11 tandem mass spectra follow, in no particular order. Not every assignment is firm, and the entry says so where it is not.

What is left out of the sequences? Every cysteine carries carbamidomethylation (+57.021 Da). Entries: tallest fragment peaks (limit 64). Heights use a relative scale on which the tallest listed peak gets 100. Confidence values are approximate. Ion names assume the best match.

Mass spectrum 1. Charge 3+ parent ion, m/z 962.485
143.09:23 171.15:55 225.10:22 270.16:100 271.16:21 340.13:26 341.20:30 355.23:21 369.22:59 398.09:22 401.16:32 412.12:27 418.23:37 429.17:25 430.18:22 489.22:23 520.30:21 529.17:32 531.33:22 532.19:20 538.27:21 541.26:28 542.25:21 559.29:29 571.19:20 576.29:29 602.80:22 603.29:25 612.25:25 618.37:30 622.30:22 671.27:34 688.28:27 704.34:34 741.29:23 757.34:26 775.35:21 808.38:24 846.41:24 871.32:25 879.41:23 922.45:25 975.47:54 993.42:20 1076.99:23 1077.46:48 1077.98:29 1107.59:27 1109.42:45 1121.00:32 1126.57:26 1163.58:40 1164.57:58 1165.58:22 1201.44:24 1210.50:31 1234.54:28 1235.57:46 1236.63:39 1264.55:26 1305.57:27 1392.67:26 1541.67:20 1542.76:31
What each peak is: 143.09 = b2; 340.13 = b4-H2O; 341.20 = b4-NH3; 401.16 = a5 or y4-NH3; 412.12 = b5-NH3; 418.23 = y4; 429.17 = b5; 531.33 = y5; 538.27 = b11(2+); 559.29 = b6-NH3; 576.29 = b6; 618.37 = y6; 704.34 = b7; 741.29 = b15(2+); 757.34 = b8-H2O; 775.35 = b8; 846.41 = b9 or y8; 975.47 = y9; 1077.46 = b22(2+); 1163.58 = y11; 1234.54 = y12 or b25(2+); 1264.55 = y25(2+); 1305.57 = y13; 1392.67 = b14-H2O
Top candidate: AATNAFQAAQTFSTAVAAGMELDSIAVTK 0.99
Mods: none
Protein: Peptidase S8 and S53, subtilisin, kexin, sedolisin (Tery_2362, Q112J2)

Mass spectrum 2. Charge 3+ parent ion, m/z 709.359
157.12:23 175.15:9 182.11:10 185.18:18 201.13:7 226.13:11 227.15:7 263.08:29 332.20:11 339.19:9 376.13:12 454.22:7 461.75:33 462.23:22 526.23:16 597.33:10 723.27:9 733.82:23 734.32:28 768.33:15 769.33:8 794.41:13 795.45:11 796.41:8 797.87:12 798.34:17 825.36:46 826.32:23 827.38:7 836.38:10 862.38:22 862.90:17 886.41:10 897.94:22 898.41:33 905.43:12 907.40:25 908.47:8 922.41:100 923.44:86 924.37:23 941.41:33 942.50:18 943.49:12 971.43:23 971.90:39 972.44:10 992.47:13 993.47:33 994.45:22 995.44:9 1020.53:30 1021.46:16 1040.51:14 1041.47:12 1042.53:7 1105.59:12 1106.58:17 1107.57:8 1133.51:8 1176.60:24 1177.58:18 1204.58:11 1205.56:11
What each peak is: 157.12 = a2 or y1-H2O; 175.15 = y1; 182.11 = y3(2+); 185.18 = b2; 332.20 = b3; 454.22 = b8(2+); 461.75 = y9(2+); 526.23 = y4; 597.33 = y5; 768.33 = y7; 769.33 = y7 13C; 825.36 = y8; 826.32 = y8 13C; 862.38 = y16(2+); 898.41 = y17(2+); 905.43 = y9-NH3; 907.40 = b8; 908.47 = b8 13C; 922.41 = y9; 971.90 = y18(2+); 992.47 = a9; 993.47 = y10; 994.45 = y10 13C; 1020.53 = b9; 1021.46 = b9 13C; 1106.58 = y11; 1107.57 = y11 13C; 1133.51 = b10; 1204.58 = b11
Top candidate: ALFAEQPQLIAPGGNAYTSR plus a sodium ion in place of a proton (+21.982 Da), site not determined 0.90
Protein: Phycocyanin, beta subunit (Tery_5049, Q10UW7)

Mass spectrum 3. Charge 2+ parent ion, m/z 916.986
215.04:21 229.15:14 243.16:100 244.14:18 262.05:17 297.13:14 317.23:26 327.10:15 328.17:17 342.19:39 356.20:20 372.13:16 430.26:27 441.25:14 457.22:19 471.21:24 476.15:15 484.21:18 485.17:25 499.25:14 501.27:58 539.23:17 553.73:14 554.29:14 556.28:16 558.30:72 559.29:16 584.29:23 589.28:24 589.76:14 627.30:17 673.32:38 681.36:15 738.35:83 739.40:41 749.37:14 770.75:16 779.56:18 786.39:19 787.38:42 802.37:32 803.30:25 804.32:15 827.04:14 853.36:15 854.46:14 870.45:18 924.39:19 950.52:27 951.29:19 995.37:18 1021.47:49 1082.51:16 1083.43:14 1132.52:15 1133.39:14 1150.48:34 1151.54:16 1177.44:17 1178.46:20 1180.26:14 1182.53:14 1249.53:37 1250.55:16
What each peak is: 215.04 = a2; 243.16 = b2; 317.23 = y3; 328.17 = a3; 356.20 = b3; 430.26 = y4; 457.22 = a4; 484.21 = y5-NH3; 485.17 = b4; 501.27 = y5; 556.28 = a5; 558.30 = y6; 559.29 = y6 13C; 584.29 = b5; 673.32 = y7; 787.38 = y8; 950.52 = y9; 1021.47 = y10; 1132.52 = y11-H2O or a10; 1150.48 = y11; 1151.54 = y11 13C; 1249.53 = y12; 1250.55 = y12 13C
Top candidate: LEIEVVEAYNN[Deamidated]GALGIK 0.95
Mods: deamidation on N11
Protein: Hemolysin-type calcium-binding region (Tery_0424, Q119E0)

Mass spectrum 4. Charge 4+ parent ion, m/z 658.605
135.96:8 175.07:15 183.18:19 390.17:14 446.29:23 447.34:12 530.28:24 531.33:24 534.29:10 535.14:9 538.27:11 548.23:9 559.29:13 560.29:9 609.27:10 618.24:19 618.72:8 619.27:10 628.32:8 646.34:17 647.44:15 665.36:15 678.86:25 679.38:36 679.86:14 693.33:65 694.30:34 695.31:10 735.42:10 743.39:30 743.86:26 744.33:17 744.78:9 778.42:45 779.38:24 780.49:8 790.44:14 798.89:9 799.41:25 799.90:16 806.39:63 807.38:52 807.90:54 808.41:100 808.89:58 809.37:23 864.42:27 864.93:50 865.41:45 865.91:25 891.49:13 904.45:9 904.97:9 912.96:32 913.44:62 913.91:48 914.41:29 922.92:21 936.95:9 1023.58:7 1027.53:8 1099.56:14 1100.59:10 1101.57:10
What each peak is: 135.96 = immonium Y; 175.07 = y1; 446.29 = y4; 530.28 = b4; 559.29 = y5; 609.27 = y16(3+); 646.34 = y6; 665.36 = a5; 678.86 = y12(2+); 693.33 = b5; 694.30 = b5 13C; 743.39 = y13(2+); 806.39 = b6; 808.41 = y14(2+); 864.93 = y15(2+); 913.44 = y16(2+); 936.95 = b15(2+); 1027.53 = b17-H2O(2+); 1099.56 = y10; 1100.59 = y10 13C
Top candidate: FRPEYLPLEETRPNELSLGTLR isolated at M+1 0.98
Mods: none
Protein: von Willebrand factor, type A (Tery_3147, Q10ZP7)

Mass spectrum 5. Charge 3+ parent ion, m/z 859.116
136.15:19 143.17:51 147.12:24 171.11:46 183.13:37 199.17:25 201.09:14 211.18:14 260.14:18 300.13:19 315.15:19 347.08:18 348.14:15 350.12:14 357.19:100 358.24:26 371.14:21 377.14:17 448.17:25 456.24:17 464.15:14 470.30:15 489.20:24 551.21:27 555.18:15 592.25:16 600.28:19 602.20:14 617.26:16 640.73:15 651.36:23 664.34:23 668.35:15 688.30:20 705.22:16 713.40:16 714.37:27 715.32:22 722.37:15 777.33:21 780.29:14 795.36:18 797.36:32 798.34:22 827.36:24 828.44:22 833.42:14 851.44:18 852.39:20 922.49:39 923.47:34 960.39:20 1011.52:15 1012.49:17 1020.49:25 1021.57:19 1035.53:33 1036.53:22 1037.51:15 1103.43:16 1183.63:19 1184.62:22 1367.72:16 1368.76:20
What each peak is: 136.15 = immonium Y; 143.17 = a2; 147.12 = y1; 171.11 = b2; 260.14 = y2; 300.13 = b3; 357.19 = y3; 358.24 = y3 13C; 371.14 = b4; 470.30 = y4; 1020.49 = y9; 1021.57 = y9 13C; 1183.63 = y10; 1367.72 = y12
Top candidate: GLEALTCDAYLALYHDQGLIPIK isolated at M+1 0.99
Mods: only the fixed ones
Protein: 4-hydroxythreonine-4-phosphate dehydrogenase (pdxA, Q10ZN5)

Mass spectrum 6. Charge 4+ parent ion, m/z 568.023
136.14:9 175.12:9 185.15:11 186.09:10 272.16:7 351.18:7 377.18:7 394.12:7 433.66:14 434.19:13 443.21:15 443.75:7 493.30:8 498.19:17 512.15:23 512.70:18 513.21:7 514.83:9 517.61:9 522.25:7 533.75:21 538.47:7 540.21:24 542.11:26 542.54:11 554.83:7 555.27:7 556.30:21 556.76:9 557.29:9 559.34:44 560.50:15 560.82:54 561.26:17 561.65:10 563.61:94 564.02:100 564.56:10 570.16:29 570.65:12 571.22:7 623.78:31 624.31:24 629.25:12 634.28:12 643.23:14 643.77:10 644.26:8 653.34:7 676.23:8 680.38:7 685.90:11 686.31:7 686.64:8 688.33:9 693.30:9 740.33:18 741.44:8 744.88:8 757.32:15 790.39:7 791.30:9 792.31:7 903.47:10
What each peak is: nothing assigned
Top candidate: unidentified

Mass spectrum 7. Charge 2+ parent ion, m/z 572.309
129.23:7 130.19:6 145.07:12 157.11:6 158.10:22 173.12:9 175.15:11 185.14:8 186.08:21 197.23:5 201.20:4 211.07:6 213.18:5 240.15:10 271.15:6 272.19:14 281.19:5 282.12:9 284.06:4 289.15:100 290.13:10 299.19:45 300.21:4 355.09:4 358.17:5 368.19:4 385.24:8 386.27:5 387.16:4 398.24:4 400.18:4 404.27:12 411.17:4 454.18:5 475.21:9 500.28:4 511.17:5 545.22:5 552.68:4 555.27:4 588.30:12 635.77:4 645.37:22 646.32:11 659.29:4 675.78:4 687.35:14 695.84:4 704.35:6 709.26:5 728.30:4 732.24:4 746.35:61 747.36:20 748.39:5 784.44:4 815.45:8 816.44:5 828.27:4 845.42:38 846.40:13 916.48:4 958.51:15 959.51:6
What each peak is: 157.11 = y1-H2O; 158.10 = a2 or y1-NH3; 175.15 = y1; 186.08 = b2; 272.19 = y2-NH3; 281.19 = b3-H2O; 282.12 = b3-NH3; 289.15 = y2; 299.19 = b3; 398.24 = b4; 404.27 = y3; 475.21 = y4; 588.30 = y5; 645.37 = y6; 646.32 = y6 13C; 728.30 = y7-H2O; 746.35 = y7; 747.36 = y7 13C; 845.42 = y8; 846.40 = y8 13C; 958.51 = y9; 959.51 = y9 13C
Top candidate: NALVTGIAN[Deamidated]NR 0.98
Mods: deamidation on N9
Protein: Enoyl-[acyl-carrier-protein] reductase [NADH] (fabI, Q93DR0)

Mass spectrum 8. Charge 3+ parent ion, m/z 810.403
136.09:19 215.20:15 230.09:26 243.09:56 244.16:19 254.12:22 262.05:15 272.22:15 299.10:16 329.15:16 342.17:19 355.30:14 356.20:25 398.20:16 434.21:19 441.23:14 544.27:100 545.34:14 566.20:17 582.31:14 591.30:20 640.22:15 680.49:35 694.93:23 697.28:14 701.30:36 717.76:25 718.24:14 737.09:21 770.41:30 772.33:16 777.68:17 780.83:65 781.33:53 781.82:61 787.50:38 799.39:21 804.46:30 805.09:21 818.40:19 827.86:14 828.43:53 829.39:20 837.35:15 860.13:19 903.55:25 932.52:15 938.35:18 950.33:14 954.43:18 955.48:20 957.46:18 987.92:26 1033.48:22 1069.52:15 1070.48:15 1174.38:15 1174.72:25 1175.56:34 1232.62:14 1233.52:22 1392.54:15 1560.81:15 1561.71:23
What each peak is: 136.09 = immonium Y; 215.20 = a2; 243.09 = b2; 262.05 = y2; 356.20 = b3; 591.30 = y5; 680.49 = b12(2+); 697.28 = y11(2+); 780.83 = y13(2+); 804.46 = p-H2O(3+); 818.40 = y7; 938.35 = y16(2+) or y8-NH3; 955.48 = y8; 987.92 = y17(2+); 1069.52 = y9; 1232.62 = y10; 1392.54 = y11; 1560.81 = y13
Top candidate: IEIVVNAEPACYNHNIETVSR isolated at M+1 0.98
Mods: only the fixed ones
Protein: Lipoyl synthase (lipA, Q10YU1)

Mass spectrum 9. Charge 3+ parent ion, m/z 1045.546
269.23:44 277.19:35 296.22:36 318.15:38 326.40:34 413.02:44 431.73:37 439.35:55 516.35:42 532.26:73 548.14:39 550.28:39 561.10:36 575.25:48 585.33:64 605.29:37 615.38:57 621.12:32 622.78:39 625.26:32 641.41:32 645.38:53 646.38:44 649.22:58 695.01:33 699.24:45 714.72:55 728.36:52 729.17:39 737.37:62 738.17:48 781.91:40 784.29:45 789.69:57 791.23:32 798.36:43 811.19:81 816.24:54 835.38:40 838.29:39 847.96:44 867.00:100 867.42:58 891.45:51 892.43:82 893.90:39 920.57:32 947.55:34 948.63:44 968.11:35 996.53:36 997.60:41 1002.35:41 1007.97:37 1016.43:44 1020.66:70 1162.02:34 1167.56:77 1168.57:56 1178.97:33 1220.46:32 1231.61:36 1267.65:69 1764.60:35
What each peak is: 532.26 = y4; 645.38 = y5; 737.37 = b7; 867.00 = b17(2+); 892.43 = y15(2+); 920.57 = y16(2+); 947.55 = b9; 1002.35 = y17(2+); 1231.61 = y9
Top candidate: LPPTQAEPLSPYGPGNLAVFEYFLPM[Oxidation]IR isolated at M+1 0.80

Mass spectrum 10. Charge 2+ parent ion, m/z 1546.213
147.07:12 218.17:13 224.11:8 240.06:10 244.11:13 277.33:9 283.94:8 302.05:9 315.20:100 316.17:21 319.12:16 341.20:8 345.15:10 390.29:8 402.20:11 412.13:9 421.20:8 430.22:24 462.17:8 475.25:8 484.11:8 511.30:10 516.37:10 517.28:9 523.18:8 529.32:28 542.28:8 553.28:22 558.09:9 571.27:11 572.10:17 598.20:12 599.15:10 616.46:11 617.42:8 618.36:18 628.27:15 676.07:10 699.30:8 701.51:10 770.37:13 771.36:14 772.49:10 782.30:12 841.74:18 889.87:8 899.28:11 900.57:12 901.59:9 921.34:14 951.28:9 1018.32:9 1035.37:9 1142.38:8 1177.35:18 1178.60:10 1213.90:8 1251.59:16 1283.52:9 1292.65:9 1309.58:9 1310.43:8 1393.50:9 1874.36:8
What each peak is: 147.07 = y1; 218.17 = y2; 240.06 = b2-H2O; 315.20 = y3; 345.15 = a3; 412.13 = y4-H2O; 430.22 = y4; 511.30 = y5-H2O; 529.32 = y5; 699.30 = y7; 770.37 = y8; 921.34 = b8-H2O; 1035.37 = b9-H2O; 1178.60 = y22(2+) or b11-NH3; 1292.65 = y12; 1309.58 = b12; 1310.43 = b12 13C
Top candidate: EKDFNTGFNAANNEFVDMFEAGIVDPAK isolated at M+1 0.90
Mods: none
Protein: Chaperonin GroEL 2 (groEL2, Q10WQ4)

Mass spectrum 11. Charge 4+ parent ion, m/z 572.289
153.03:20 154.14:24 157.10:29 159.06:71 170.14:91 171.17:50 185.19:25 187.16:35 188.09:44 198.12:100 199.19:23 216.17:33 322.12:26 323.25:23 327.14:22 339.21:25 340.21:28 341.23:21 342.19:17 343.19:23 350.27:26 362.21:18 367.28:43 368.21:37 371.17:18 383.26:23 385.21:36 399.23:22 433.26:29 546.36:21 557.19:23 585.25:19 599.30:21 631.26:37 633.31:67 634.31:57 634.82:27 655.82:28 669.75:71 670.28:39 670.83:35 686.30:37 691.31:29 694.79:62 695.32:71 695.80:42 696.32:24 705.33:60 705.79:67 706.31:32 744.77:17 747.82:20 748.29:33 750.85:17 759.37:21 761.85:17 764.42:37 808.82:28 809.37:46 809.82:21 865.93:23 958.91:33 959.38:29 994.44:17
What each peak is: 159.06 = a2; 187.16 = b2; 362.21 = y3; 371.17 = b4; 433.26 = y4; 546.36 = y5; 557.19 = b6; 633.31 = y6; 669.75 = b13(2+); 705.79 = b14(2+); 759.37 = y14(2+); 761.85 = b15(2+); 764.42 = y7; 809.37 = y15(2+); 958.91 = y18(2+); 994.44 = y19(2+)
Top candidate: SVIAGEIVEPYAAALMSLAQSK, carrying a calcium ion in place of two protons (+37.947 Da) at an undetermined site 0.90
Protein: ATP synthase subunit delta (atpH, Q112Z5)

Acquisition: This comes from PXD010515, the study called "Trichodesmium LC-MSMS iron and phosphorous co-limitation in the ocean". The sample analysed here came from Trichodesmium erythraeum IMS101. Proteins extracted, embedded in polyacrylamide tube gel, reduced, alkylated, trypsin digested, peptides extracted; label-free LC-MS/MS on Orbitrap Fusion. Sample conditions: strain: IMS101. Proteins were proteolysed with trypsin. The spectra were recorded on Orbitrap Fusion. The fragment scans are low resolution (about ±0.5 m/z).